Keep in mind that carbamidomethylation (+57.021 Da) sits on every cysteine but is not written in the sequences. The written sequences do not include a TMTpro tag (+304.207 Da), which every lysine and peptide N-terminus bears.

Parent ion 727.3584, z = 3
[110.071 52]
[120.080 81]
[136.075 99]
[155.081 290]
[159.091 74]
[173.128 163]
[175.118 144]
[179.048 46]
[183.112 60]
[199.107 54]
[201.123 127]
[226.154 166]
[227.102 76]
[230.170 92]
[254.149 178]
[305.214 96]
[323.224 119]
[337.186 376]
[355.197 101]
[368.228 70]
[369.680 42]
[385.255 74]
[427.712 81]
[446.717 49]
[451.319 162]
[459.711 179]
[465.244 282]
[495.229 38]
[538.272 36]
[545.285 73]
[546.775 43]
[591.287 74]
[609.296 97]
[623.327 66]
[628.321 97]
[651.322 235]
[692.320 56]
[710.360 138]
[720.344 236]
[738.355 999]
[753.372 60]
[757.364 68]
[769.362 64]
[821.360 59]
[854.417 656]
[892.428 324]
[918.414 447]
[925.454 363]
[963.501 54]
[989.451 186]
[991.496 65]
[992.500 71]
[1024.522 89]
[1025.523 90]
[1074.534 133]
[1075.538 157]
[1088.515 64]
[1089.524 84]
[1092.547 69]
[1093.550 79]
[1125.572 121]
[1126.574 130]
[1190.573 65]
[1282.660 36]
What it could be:
* CWSPGVTVAPEM[+15.9949]CPIR [99%]
Theoretical neutral mass: 2179.0549 Da; Error: -0.7 ppm; Explained intensity: 81%; Bonds covered: 13 of 15; From protein: Fibrillin-1 (FBN1, P35555); Organism: Homo sapiens; Stretches of unproven order: P4-G5, P14-I15
What each peak is:
175.12: y1
385.26: y3
545.29: y4
692.32: y5
821.36: y6
918.41: y7
459.71: y7^2
989.45: y8
495.23: y8^2
1088.52: y9
465.24: b1
651.32: b2
738.36: b3
892.43: b5
991.50: b6
1092.55: b7
368.23: y3-17
628.32: y5-64
757.36: y6-64
854.42: y7-64
427.71: y7-64^2
925.45: y8-64
1024.52: y9-64
1125.57: y10-64
720.34: b3-18
1074.53: b7-18
623.33: a2
710.36: a3
963.50: a6
155.08: int. PG
173.13: int. VT-28
183.11: int. VT-18
199.11: int. PE-28
201.12: int. VT
227.10: int. PE
254.15: int. PGV
355.20: int. PGVT
159.09: W immonium
305.21: intact tag
992.50: b6 iso1
1025.52: y9-64 iso1
1075.54: b7-18 iso1
1089.52: y9 iso1
1093.55: b7 iso1
1126.57: y10-64 iso1

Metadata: Organism: Homo sapiens. The digestion used trypsin. Spectra were recorded on Orbitrap Exploris 480 using HCD fragmentation.